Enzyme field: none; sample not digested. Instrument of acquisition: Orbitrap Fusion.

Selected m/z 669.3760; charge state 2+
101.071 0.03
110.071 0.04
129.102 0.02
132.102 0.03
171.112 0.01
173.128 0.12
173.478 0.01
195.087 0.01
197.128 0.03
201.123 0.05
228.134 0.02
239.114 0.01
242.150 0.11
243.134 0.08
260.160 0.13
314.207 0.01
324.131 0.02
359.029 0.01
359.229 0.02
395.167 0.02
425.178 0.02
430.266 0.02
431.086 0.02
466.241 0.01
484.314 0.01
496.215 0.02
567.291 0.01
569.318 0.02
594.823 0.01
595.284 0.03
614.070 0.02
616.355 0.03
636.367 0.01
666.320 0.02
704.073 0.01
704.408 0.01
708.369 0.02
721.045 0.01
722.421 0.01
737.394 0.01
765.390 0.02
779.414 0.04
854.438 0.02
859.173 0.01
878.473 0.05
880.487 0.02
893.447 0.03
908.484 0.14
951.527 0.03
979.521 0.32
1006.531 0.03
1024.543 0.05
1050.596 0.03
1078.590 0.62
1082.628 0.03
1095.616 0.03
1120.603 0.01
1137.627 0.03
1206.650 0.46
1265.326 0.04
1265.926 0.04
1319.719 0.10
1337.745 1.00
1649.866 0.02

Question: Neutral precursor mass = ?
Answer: First m/z − 1.00728, then × 2: 1336.737 Da.

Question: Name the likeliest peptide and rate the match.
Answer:
1. SLLGLTHGEAVQL (0.99)

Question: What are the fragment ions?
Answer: [(101.071, "imm(Q)"), (110.071, "imm(H)"), (132.102, "y1"), (171.112, "internal-LG"), (173.128, "a2"), (195.087, "internal-HG"), (201.123, "b2"), (228.134, "internal-VQ"), (239.114, "internal-TH"), (242.150, "y2-H2O"), (243.134, "y2-NH3"), (260.160, "y2"), (314.207, "b3"), (324.131, "internal-HGE"), (359.229, "y3"), (395.167, "internal-HGEA"), (425.178, "internal-THGE"), (430.266, "y4"), (484.314, "b5"), (569.318, "y11^2"), (594.823, "b12-H2O^2"), (704.408, "b7-H2O"), (722.421, "b7"), (854.438, "y8"), (880.487, "a9"), (908.484, "b9"), (951.527, "a10"), (979.521, "b10"), (1006.531, "y10-H2O"), (1024.543, "y10"), (1050.596, "a11"), (1078.590, "b11"), (1120.603, "y11-NH3"), (1137.627, "y11"), (1206.650, "b12"), (1337.745, "prec")]

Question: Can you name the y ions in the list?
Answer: y1, y2, y3, y4, y8, y10 and y11.

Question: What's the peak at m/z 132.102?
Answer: The ion y1 gives the peak at m/z 132.102; it corresponds to the last residue (L), charge 1+.

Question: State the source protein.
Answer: Protein scribble homolog (SCRIB, Q14160), residues 1164 to 1176.

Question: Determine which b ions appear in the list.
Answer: b2, b3, b5, b7, b9, b10, b11 and b12.